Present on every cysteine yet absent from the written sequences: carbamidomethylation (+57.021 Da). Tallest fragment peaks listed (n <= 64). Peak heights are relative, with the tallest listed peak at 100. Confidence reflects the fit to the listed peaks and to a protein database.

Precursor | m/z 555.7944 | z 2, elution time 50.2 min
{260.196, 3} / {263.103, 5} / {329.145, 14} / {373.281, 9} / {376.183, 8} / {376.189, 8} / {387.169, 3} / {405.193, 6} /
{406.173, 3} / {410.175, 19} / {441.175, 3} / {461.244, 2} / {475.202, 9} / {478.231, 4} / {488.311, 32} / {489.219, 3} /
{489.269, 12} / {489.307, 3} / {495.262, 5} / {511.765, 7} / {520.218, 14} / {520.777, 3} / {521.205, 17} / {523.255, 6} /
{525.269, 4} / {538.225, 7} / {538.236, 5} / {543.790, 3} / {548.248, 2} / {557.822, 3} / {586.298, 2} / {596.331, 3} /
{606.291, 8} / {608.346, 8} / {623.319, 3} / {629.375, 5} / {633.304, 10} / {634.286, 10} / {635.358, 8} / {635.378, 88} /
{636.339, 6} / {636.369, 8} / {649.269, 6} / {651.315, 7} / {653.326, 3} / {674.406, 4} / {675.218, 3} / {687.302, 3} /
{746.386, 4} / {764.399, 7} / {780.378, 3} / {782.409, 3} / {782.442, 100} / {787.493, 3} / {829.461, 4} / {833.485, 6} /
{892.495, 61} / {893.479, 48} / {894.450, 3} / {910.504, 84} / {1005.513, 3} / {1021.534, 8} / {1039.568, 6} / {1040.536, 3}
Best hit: AEQFFDLLK
Match confidence: 0.99
Close rivals: none
Modifications: none; Molecular formula: C53H79N11O15; Theoretical neutral mass: 1109.5757 Da; Explained intensity: 65%; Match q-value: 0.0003; Protein match: Uncharacterized protein (D1631_13490, A0A3M7L9G6); Organism: Chryseobacterium nematophagum; Neutral mass: 1109.574 Da; Stretches of unproven order: A1-E2, L8-K9
Annotated peaks:
{260.196, 3} <y2> / {263.103, 5} <FD internal> / {329.145, 14} <b3> / {373.281, 9} <y3> / {376.183, 8} <none> / {376.189, 8} <FDL internal> / {387.169, 3} <none> / {405.193, 6} <none> /
{406.173, 3} <none> / {410.175, 19} <none> / {441.175, 3} <none> / {461.244, 2} <none> / {475.202, 9} <none> / {478.231, 4} <none> / {488.311, 32} <y4> / {489.219, 3} <none> /
{489.269, 12} <FDLL internal> / {489.307, 3} <none> / {495.262, 5} <none> / {511.765, 7} <y8-NH3++> / {520.218, 14} <none> / {520.777, 3} <none> / {521.205, 17} <none> / {523.255, 6} <FFDL internal> /
{525.269, 4} <none> / {538.225, 7} <none> / {538.236, 5} <none> / {543.790, 3} <none> / {548.248, 2} <none> / {557.822, 3} <none> / {586.298, 2} <none> / {596.331, 3} <none> /
{606.291, 8} <none> / {608.346, 8} <none> / {623.319, 3} <none> / {629.375, 5} <none> / {633.304, 10} <none> / {634.286, 10} <none> / {635.358, 8} <none> / {635.378, 88} <y5> /
{636.339, 6} <none> / {636.369, 8} <none> / {649.269, 6} <none> / {651.315, 7} <none> / {653.326, 3} <none> / {674.406, 4} <none> / {675.218, 3} <none> / {687.302, 3} <none> /
{746.386, 4} <none> / {764.399, 7} <none> / {780.378, 3} <none> / {782.409, 3} <none> / {782.442, 100} <y6> / {787.493, 3} <none> / {829.461, 4} <none> / {833.485, 6} <none> /
{892.495, 61} <y7-H2O> / {893.479, 48} <y7-NH3> / {894.450, 3} <none> / {910.504, 84} <y7> / {1005.513, 3} <none> / {1021.534, 8} <y8-H2O> / {1039.568, 6} <none> / {1040.536, 3} <none>

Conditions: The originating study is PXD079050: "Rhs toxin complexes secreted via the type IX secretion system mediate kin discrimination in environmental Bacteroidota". This sample is of Chryseobacterium nematophagum origin. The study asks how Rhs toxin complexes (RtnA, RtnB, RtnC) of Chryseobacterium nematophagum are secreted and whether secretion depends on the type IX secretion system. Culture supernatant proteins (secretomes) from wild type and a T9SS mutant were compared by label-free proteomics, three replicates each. The protein sample was treated with trypsin for digestion. Spectrometer: timsTOF HT.